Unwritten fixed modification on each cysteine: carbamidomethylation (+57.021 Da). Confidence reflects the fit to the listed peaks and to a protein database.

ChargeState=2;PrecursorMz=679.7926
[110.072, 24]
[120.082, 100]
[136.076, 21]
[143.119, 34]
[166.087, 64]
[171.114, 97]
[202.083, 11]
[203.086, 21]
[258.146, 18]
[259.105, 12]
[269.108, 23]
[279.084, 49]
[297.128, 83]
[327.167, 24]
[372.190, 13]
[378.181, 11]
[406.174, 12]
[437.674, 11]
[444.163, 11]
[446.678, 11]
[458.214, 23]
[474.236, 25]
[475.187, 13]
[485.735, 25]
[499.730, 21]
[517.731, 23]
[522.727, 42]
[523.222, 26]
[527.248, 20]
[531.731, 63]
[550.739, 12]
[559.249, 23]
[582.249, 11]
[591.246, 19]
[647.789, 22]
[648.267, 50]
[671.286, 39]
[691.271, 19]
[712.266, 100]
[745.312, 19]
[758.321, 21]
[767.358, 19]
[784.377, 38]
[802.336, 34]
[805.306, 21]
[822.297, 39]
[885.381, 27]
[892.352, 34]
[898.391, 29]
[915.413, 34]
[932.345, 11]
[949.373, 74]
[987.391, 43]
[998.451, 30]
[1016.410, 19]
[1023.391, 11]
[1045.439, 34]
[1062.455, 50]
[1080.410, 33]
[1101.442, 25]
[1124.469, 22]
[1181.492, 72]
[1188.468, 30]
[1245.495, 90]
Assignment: IGSNFQHMM(+15.99)MF (99%)
Modified residues: oxidation on M9 | Formula: C59H87N15O16S3 | Theoretical neutral mass: 1357.5617 Da | Error: +6.6 ppm | Matched intensity: 65% | Bond coverage: 9 of 10 | Protein: Sodium/hydrogen exchanger 6 (SLC9A6, Q92581) | Location: 476-486 | Organism: Homo sapiens
Fragment matches: 110.07 is Imm-H, 120.08 is Imm-F, 143.12 is a2, 166.09 is y1, 171.11 is b2, 202.08 is int SN, 258.15 is b3, 259.11 is int GSN, 269.11 is int HM, 279.08 is int MM(+15.99), 297.13 is y2, 372.19 is b4, 406.17 is int GSNF, 444.16 is y3, 458.21 is b8 2+, 522.73 is b9-H2O 2+, 523.22 is b9-NH3 2+, 531.73 is b9 2+, 647.79 is p-CH4SO 2+, 648.27 is y5-CH4SO, 712.27 is y5, 767.36 is b7-NH3, 784.38 is b7, 898.39 is b8-NH3, 915.41 is b8, 987.39 is y7, 998.45 is b9-CH4SO, 1062.46 is b9, 1101.44 is y8, 1124.47 is y9-CH4SO, 1181.49 is y10-CH4SO, 1188.47 is y9, 1245.50 is y10

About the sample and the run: Organism(s): Homo sapiens. Fragmentation mode: HCD.